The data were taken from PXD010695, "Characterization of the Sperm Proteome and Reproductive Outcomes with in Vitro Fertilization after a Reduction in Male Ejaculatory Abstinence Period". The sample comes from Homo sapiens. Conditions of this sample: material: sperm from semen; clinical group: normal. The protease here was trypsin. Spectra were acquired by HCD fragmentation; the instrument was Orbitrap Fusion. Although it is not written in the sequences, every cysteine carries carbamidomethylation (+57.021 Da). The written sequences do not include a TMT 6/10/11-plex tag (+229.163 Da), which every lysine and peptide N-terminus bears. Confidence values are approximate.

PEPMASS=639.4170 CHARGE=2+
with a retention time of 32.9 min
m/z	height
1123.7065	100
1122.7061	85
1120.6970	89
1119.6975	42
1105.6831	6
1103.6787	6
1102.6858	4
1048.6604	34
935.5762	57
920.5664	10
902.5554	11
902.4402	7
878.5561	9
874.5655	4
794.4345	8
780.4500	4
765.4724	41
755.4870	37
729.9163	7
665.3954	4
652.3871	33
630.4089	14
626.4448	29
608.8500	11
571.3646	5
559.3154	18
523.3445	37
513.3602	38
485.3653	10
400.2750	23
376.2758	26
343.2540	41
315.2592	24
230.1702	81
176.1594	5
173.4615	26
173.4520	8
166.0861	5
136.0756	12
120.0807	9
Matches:
1. LGLLEFK: high
Mods: only the fixed ones; Theoretical neutral mass: 1276.8161 Da; Cleavages seen: 6 of 6; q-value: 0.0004; Protein: Calpain-11 (CAPN11, Q9UMQ6); Protein positions: 630-636; Measured neutral mass: 1276.819 Da; Stretches of unproven order: none
Identified fragments: 230.1702 cleaved tag, 935.5762 y6, 343.2540 b1, 765.4724 y4, 513.3602 b3, 523.3445 y2, 755.4870 b5, 652.3871 y3, 626.4448 b4, 376.2758 y1, 315.2592 a1, 400.2750 b2, 630.4089 p-H2O++, 902.5554 b6, 485.3653 a3, 120.0807 immonium F, 878.5561 y5, 874.5655 a6